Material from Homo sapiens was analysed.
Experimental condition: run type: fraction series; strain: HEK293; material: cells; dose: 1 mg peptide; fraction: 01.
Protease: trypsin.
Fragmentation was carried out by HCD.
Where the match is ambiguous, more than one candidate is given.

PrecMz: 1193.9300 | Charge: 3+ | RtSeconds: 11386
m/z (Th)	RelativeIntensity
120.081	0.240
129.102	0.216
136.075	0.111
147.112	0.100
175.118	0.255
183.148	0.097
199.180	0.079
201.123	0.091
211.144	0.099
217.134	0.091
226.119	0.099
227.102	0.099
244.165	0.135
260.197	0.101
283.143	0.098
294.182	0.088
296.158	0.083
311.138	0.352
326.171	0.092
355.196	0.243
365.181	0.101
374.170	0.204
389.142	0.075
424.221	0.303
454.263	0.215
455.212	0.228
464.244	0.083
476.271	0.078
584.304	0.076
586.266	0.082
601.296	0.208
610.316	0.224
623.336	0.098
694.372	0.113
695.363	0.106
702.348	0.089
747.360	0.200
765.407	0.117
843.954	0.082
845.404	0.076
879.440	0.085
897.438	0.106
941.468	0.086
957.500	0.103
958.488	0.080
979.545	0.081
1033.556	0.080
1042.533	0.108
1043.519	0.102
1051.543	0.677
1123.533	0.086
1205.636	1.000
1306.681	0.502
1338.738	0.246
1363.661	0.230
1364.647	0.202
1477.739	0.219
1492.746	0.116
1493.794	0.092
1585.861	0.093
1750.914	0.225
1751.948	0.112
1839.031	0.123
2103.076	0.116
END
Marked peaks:
147.112	y1 +K
476.271	y4 +DLT
623.336	y5 +F
694.372	y6 +A
765.407	y7 +A
979.545	y9 +TL
1205.636	y11 +PE
1306.681	y12 +T
1492.746	y13 +W
1051.543	y19++
747.360	b7
957.500	b9 +PI
1477.739	b13
129.102	y1-H2O
1042.533	y19-H2O++
389.142	b4-NH3
601.296	b6-NH3
296.158	int PPT
326.171	int VEP
374.170	int PFE
584.304	int PIPFE
610.316	int PPTSVQ
120.081	Imm-F
136.075	Imm-Y
Rank 1: ANYGLVEPIPFEFPPTSVQWTPETLAAFDLTK at M+1 (confidence 0.65); AN(+0.98)YGLVEPIPFEFPPTSVQWTPETLAAFDLTK (confidence 0.15); ANYGLVEPIPFEFPPTSVQ(+0.98)WTPETLAAFDLTK (confidence 0.05)
Species: Homo sapiens; Neutral mass: 3578.768 Da (M+1 peak)